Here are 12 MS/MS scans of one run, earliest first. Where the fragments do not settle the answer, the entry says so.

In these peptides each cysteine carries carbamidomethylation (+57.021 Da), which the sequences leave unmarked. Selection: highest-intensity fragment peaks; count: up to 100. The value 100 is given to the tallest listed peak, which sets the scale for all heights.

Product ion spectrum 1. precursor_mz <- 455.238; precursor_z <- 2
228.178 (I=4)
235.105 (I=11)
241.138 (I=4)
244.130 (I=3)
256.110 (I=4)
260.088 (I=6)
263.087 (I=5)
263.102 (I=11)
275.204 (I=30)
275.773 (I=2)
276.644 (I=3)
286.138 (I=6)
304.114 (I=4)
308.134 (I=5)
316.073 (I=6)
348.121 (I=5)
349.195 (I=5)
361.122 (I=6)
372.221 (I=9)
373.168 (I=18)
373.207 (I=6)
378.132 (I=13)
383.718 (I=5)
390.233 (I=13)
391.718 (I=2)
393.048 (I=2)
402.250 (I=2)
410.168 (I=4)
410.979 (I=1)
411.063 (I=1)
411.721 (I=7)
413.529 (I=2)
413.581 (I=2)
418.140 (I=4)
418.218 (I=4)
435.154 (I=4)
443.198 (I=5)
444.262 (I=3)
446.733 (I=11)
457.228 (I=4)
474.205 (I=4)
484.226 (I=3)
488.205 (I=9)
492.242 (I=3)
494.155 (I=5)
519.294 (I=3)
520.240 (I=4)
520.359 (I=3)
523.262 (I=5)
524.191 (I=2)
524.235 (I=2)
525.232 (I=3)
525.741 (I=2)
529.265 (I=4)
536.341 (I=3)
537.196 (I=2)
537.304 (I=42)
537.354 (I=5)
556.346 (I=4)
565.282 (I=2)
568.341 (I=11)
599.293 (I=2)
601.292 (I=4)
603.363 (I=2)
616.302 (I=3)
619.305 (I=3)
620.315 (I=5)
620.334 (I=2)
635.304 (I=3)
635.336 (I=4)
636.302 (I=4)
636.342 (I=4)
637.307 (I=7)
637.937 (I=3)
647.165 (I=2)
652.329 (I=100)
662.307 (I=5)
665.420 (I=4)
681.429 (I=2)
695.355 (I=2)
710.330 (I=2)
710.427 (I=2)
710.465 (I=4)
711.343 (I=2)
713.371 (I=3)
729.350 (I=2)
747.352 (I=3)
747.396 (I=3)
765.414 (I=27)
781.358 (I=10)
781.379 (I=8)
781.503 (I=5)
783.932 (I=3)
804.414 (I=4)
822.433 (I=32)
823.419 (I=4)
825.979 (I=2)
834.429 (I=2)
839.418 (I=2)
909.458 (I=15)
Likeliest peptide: SGLDFDKK
Probability correct: 99%
Modified residues: none
Share of listed intensity explained: 53%
Bond coverage: 6 of 7
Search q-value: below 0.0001
Stretches of unproven order: none
Matched peaks: int. DF-CO (235.11), int. DK (244.13), int. DF (263.10), y(2) (275.20), int. GLD (286.14), y(3)-H2O (372.22), b(4) (373.17), y(3)-NH3 (373.21), int. DFD (378.13), y(3) (390.23), y(7)(2+) (411.72), a(5) (492.24), y(4)-H2O (519.29), b(5) (520.24), y(4) (537.30), y(5)-NH3 (635.30), y(5) (652.33), y(6)-H2O (747.40), y(6) (765.41), y(7)-H2O (804.41), y(7) (822.43)

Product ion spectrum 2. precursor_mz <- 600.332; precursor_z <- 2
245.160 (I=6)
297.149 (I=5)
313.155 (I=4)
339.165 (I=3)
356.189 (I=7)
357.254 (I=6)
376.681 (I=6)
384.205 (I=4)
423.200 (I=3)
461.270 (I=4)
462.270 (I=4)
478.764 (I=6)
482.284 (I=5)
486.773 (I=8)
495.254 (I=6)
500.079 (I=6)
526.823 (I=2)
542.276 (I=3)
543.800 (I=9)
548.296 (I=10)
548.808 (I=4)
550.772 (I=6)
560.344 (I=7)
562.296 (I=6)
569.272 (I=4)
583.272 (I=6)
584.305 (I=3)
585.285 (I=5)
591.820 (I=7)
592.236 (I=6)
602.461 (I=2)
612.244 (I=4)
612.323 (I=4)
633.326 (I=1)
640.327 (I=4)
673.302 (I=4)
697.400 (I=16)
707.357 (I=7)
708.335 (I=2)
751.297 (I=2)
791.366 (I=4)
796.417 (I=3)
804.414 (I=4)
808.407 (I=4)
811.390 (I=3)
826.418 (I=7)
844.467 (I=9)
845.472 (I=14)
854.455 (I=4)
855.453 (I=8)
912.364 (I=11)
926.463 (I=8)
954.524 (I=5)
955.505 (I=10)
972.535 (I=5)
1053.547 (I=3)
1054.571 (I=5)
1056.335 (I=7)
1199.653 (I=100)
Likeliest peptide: NIQFHVGEKK
Probability correct: 99%
Modified residues: none
Share of listed intensity explained: 47%
Bond coverage: 7 of 9
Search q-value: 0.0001
Stretches of unproven order: N1-I2, E8-K9
Matched peaks: b(3)-NH3 (339.17), b(3) (356.19), int. FHV (384.21), int. HVGE (423.20), y(4) (461.27), y(8)(2+) (486.77), y(5) (560.34), prec-NH3(2+) (591.82), b(5) (640.33), y(6) (697.40), b(7) (796.42), y(7) (844.47), y(8)-H2O (954.52), y(8)-NH3 (955.51), y(8) (972.54), b(9) (1053.55), prec (1199.65)

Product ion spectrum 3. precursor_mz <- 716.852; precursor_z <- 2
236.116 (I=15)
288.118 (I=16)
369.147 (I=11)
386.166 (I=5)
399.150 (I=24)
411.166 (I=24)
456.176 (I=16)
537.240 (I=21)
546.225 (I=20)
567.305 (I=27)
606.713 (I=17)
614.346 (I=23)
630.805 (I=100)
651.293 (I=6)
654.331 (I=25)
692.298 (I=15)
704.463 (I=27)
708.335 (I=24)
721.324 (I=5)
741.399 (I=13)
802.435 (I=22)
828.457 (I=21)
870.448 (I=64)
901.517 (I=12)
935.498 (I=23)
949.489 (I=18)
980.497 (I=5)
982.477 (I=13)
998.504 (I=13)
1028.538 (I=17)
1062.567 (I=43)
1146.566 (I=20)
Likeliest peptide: INDKNREDCIR
Probability correct: 60%
Matched peaks: y(4)-NH3 (546.23), y(10)-H2O(2+) (651.29), y(5) (692.30), prec-NH3(2+) (708.34), b(6) (741.40), b(7) (870.45)

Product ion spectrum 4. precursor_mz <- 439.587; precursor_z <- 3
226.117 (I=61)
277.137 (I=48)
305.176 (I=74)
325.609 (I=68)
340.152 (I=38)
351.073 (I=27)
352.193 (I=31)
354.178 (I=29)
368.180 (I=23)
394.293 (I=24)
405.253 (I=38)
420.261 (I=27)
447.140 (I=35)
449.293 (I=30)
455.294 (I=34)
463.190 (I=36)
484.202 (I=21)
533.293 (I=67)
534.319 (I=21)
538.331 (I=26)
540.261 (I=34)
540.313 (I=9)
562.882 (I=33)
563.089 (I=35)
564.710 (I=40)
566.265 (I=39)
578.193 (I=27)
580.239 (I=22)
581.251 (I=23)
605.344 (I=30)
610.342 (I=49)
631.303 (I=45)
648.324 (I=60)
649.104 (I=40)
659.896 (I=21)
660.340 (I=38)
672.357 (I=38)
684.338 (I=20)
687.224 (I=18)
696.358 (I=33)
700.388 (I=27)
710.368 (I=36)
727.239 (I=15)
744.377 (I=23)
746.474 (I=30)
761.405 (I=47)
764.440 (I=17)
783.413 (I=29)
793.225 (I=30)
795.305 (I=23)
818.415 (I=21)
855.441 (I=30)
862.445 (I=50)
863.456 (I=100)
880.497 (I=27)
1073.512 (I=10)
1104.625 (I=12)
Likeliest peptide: VNKITIDEVTGK
Probability correct: 90%
Modified residues: none
Share of listed intensity explained: 22%
Bond coverage: 5 of 11
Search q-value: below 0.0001
Stretches of unproven order: V1-I4, E8-V9, T10-K12
Matched peaks: y(3) (305.18), b(4) (455.29), y(5) (533.29), b(5)-H2O (538.33), y(6)-NH3 (631.30), y(6) (648.32), y(7)-NH3 (744.38), y(7) (761.41), y(8) (862.45)

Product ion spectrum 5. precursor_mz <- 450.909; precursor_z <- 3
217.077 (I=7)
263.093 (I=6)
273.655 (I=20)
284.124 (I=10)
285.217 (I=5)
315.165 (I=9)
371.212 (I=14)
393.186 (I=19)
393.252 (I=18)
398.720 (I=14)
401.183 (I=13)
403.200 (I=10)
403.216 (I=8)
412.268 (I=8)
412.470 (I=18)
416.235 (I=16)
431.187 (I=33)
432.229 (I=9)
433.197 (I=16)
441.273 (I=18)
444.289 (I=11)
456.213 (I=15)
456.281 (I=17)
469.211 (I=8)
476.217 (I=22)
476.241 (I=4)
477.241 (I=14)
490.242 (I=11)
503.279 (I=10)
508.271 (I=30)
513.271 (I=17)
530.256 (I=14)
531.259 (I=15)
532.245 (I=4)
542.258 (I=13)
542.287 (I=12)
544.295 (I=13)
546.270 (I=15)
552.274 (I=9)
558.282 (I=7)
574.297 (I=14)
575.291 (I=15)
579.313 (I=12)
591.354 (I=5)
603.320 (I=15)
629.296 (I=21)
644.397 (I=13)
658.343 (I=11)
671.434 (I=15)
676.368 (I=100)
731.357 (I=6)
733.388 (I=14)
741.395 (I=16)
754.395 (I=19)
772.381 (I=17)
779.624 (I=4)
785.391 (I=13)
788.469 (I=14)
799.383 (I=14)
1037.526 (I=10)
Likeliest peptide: AKNPYTPADFVK
Probability correct: 99%
Modified residues: none
Share of listed intensity explained: 30%
Bond coverage: 6 of 11
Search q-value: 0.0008
Stretches of unproven order: A1-N3, P4-Y5, F10-K12
Matched peaks: int. PAD (284.12), y(3) (393.25), int. NPYT (476.22), y(4) (508.27), int. PYTPA (530.26), b(5) (574.30), y(5) (579.31), y(6)-H2O (658.34), y(6) (676.37), b(7)-H2O (754.40), y(9) (1037.53)

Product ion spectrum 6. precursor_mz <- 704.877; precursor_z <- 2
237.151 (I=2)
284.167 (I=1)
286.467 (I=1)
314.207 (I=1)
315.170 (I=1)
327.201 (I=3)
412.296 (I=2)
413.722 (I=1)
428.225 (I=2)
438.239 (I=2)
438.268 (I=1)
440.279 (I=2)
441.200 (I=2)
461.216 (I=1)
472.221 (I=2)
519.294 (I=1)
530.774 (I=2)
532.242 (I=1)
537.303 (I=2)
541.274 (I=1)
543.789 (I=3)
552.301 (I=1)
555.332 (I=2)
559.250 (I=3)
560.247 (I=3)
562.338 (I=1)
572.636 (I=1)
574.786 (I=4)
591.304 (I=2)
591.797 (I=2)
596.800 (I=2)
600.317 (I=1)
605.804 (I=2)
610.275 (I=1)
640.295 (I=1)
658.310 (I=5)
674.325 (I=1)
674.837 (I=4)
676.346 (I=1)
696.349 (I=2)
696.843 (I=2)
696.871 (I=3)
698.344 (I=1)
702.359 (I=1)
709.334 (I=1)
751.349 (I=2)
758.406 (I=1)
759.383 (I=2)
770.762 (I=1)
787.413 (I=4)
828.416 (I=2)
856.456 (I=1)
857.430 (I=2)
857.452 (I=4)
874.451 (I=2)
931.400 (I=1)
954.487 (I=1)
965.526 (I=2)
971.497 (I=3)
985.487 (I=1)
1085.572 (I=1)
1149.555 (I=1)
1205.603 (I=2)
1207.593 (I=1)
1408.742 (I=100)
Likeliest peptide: REGTDVTIVSFGK
Probability correct: 90%
Modified residues: none
Share of listed intensity explained: 58%
Bond coverage: 6 of 12
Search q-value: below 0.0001
Stretches of unproven order: R1-T4, T7-I8, S10-F11, G12-K13
Matched peaks: y(4) (438.24), y(5)-H2O (519.29), y(5) (537.30), b(5) (559.25), b(6)-H2O (640.30), b(6) (658.31), prec-NH3(2+) (696.35), b(9)-NH3 (954.49), y(9) (965.53), b(9) (971.50), b(11) (1205.60), prec (1408.74)

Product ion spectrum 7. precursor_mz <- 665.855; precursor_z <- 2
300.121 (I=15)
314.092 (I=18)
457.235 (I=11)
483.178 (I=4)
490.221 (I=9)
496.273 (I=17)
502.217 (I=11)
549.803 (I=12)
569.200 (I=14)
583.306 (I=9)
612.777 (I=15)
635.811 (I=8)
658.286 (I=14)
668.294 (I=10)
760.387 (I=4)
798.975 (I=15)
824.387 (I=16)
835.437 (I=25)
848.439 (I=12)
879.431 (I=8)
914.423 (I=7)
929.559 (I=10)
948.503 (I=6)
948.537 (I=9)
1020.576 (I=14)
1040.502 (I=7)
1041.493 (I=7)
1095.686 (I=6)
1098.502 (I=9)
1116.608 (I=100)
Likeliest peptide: VDPALSQSWVTK
Probability correct: 90%
Modified residues: none
Share of listed intensity explained: 40%
Bond coverage: 4 of 11
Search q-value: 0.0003
Stretches of unproven order: V1-D2, P3-A4, Q7-K12
Matched peaks: b(5) (496.27), y(10)-H2O(2+) (549.80), b(6) (583.31), y(7) (835.44), y(8) (948.50), y(10) (1116.61)

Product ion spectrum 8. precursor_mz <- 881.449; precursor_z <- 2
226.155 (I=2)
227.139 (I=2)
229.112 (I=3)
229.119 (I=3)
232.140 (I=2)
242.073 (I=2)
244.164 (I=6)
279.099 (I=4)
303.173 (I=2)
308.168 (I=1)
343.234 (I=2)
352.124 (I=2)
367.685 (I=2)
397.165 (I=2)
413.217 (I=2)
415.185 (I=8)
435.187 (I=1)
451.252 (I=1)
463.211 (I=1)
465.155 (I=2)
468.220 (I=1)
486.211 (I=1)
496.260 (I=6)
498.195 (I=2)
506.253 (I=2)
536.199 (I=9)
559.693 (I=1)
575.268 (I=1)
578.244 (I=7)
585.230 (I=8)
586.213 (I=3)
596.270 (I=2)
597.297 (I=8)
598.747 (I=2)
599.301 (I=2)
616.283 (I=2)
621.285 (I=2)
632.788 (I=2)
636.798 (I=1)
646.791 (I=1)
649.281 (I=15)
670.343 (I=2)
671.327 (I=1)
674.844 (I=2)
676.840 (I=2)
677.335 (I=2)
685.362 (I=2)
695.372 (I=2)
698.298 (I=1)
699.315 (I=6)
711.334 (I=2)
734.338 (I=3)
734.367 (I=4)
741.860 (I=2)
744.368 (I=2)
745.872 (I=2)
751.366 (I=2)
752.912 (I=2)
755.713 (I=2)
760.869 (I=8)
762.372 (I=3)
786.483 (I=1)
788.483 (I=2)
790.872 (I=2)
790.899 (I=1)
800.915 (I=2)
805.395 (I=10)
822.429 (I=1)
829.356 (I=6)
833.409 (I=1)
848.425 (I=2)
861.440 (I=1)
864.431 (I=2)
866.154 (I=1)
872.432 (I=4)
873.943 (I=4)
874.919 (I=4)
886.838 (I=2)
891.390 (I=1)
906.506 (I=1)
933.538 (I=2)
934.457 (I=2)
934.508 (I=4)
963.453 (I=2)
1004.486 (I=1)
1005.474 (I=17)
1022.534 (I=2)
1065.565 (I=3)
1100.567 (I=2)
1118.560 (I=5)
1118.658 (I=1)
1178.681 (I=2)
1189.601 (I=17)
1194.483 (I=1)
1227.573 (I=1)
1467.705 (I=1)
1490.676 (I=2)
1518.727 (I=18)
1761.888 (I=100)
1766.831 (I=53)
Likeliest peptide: GSDTHSLMFTDVKVPK
Probability correct: 90%
Modified residues: none
Share of listed intensity explained: 36%
Bond coverage: 7 of 15
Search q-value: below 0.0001
Stretches of unproven order: G1-H5, T10-K13, P15-K16
Matched peaks: y(2)-H2O (226.16), y(2)-NH3 (227.14), b(3)-H2O (242.07), y(2) (244.16), y(3) (343.23), b(8)(2+) (415.19), b(5) (498.20), b(6) (585.23), b(7) (698.30), b(14)-NH3(2+) (751.37), y(7) (786.48), y(14)-NH3(2+) (800.92), b(8) (829.36), prec-H2O(2+) (872.43), y(8) (933.54), b(14) (1518.73), prec (1761.89)

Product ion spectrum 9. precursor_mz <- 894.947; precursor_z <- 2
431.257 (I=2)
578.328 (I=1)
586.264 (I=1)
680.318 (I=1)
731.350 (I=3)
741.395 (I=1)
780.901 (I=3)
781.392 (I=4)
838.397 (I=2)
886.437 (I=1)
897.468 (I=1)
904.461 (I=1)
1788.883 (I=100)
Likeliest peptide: IDVEEGNKYYFGNIK
Probability correct: 90%
Modified residues: none
Share of listed intensity explained: 95%
Bond coverage: 8 of 14
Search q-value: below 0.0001
Stretches of unproven order: G6-K8, G12-K15
Matched peaks: y(4) (431.26), y(5) (578.33), b(5) (586.26), y(12)(2+) (731.35), y(6) (741.40), y(13)(2+) (780.90), y(14)(2+) (838.40), prec-NH3(2+) (886.44), y(7) (904.46), prec (1788.88)

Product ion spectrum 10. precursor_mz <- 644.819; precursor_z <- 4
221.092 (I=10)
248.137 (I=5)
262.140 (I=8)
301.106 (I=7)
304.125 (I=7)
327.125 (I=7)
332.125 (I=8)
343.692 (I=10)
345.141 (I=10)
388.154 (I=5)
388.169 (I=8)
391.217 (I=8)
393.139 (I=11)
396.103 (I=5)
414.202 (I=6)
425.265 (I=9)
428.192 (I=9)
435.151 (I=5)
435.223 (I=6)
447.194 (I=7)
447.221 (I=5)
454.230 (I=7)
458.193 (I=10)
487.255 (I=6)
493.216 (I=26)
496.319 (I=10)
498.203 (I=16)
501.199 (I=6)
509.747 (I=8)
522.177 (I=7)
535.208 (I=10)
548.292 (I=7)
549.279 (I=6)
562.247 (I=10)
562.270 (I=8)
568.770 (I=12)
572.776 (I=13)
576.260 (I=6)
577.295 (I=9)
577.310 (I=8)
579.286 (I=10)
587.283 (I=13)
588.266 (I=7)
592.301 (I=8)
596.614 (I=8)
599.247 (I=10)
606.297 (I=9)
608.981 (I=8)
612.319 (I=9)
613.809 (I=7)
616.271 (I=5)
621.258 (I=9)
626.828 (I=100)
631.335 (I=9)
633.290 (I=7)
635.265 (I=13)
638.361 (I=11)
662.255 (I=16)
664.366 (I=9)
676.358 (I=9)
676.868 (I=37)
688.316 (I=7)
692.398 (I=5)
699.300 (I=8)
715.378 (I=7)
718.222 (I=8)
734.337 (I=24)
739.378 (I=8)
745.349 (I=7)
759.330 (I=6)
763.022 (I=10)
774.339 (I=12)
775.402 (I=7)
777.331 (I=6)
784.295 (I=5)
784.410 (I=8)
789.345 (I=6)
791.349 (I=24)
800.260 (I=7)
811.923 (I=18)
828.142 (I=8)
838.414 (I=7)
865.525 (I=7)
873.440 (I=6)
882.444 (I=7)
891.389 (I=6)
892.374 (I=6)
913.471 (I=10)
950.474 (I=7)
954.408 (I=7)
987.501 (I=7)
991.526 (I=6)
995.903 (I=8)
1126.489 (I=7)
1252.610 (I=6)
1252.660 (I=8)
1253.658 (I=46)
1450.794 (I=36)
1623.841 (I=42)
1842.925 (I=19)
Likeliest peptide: ENTFIEGYGDVVSANDKVTFKDK
Probability correct: 90%
Modified residues: none
Share of listed intensity explained: 31%
Bond coverage: 10 of 22
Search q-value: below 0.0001
Stretches of unproven order: E1-T3, F4-E6, G9-D10, S13-D16, K17-V18, T19-K21, D22-K23
Matched peaks: y(2) (262.14), b(3)-H2O (327.13), b(3) (345.14), int. GYGD (393.14), b(5)-H2O (587.28), b(5)-NH3 (588.27), y(11)(2+) (626.83), y(5) (638.36), y(12)(2+) (676.36), b(6) (734.34), b(7)-NH3 (774.34), b(7) (791.35), y(15)(2+) (811.92), y(7) (865.53), b(8) (954.41), b(10) (1126.49), y(11) (1252.66), y(13) (1450.79), y(17) (1842.93)

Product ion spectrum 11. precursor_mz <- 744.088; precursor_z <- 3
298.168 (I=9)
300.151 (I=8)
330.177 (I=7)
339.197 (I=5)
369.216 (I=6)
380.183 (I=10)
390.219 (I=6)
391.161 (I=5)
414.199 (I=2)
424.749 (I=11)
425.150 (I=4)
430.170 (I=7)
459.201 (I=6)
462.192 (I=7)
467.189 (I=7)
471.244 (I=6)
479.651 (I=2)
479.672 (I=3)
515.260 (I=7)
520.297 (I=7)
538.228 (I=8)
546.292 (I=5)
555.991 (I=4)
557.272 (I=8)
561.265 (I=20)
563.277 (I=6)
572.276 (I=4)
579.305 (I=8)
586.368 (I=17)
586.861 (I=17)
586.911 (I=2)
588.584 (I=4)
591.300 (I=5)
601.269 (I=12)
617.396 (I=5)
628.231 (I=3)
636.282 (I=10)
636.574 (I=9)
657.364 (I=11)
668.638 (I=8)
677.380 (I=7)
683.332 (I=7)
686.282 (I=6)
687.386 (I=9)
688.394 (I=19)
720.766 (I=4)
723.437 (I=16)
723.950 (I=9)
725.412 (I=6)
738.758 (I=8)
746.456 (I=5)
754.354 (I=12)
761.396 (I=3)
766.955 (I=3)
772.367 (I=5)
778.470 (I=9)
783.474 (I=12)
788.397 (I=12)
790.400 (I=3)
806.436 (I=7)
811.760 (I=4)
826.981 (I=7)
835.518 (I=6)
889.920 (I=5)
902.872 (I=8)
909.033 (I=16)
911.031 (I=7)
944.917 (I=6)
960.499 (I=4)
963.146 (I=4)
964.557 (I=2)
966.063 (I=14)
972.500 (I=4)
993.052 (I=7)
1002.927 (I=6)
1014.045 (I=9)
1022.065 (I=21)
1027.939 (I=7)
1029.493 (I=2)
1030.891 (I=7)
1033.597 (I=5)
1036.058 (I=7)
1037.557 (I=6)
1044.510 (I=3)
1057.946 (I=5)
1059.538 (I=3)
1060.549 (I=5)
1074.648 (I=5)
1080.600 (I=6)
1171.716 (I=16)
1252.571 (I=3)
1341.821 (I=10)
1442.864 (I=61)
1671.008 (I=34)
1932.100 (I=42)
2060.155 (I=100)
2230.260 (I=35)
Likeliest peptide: AVENFNITGIPISKEPLFIK
Probability correct: 99%
Modified residues: none
Share of listed intensity explained: 41%
Bond coverage: 11 of 19
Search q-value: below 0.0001
Stretches of unproven order: A1-V2, G9-I10, I12-K14, P16-K20
Matched peaks: b(3) (300.15), int. TGIP (369.22), int. ENF (391.16), b(4) (414.20), b(5) (561.27), y(10)(2+) (586.37), y(5) (617.40), y(18)(3+) (687.39), y(6) (746.46), y(14)(2+) (778.47), b(7) (788.40), y(15)-NH3(2+) (826.98), y(16)(2+) (909.03), y(17)(2+) (966.06), y(18)-NH3(2+) (1022.07), b(10) (1059.54), y(9) (1074.65), y(10) (1171.72), y(12) (1341.82), y(13) (1442.86), y(18) (2060.16), prec (2230.26)

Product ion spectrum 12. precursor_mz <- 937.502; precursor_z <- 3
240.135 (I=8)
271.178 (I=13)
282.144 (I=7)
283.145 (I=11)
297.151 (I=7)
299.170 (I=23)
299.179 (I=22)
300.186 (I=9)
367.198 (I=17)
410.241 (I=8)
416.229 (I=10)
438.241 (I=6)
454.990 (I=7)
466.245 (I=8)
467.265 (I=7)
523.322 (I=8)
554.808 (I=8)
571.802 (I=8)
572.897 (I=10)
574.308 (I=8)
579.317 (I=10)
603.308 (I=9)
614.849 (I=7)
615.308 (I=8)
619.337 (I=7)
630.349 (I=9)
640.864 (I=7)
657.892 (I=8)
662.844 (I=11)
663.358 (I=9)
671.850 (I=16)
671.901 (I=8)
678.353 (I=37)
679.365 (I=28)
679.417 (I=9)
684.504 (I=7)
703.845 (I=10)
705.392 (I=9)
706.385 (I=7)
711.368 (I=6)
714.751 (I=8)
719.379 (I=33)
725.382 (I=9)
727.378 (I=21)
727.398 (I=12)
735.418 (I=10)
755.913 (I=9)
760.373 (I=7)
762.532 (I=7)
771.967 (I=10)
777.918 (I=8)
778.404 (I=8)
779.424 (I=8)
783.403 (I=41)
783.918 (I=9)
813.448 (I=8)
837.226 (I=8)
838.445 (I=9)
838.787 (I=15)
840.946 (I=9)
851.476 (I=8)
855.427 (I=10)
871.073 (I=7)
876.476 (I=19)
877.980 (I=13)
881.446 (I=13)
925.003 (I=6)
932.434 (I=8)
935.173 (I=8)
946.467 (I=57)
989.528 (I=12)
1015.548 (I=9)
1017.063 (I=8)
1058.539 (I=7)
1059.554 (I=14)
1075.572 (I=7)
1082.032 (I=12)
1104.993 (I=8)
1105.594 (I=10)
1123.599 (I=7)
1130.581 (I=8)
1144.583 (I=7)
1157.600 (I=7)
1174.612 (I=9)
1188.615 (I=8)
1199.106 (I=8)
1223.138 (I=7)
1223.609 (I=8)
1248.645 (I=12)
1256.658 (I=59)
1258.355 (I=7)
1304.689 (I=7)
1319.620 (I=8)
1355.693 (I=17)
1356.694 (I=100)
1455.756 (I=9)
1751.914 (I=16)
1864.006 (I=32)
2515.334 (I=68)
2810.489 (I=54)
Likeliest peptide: NALPAVDADKLFSLPAGAIYGPYVYGK
Probability correct: 90%
Modified residues: none
Share of listed intensity explained: 38%
Bond coverage: 11 of 26
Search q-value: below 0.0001
Stretches of unproven order: N1-L3, P4-A5, V6-L11, P15-G17, G21-V24, Y25-K27
Matched peaks: a(3) (271.18), b(3)-NH3 (282.14), b(3) (299.17), y(3) (367.20), int. PAGAI (410.24), b(5) (467.27), b(11)(2+) (554.81), b(12)-H2O(2+) (619.34), b(13)-H2O(2+) (662.84), b(7)-H2O (663.36), b(13)(2+) (671.85), y(13)(2+) (678.35), b(14)-H2O(2+) (719.38), y(15)(2+) (778.40), y(7) (783.40), b(17)(2+) (840.95), b(18)(2+) (876.48), y(8) (946.47), y(9) (1059.55), y(10) (1130.58), y(23)-H2O(2+) (1199.11), y(24)(2+) (1256.66), y(25)-NH3(2+) (1304.69), y(13) (1355.69), b(14) (1455.76), b(18) (1751.91), prec (2810.49)

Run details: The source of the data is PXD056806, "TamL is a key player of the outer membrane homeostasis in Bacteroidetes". The sample was prepared from Flavobacterium johnsoniae. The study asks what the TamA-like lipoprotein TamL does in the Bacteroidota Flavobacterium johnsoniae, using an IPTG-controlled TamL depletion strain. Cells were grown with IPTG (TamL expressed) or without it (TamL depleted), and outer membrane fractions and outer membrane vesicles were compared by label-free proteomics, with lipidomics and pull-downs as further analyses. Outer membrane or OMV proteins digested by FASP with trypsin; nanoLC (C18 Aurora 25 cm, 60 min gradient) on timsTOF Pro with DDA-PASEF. Experimental condition: medium: CYE medium. The peptides come from proteins digested with trypsin. Note that the instrument was timsTOF Pro.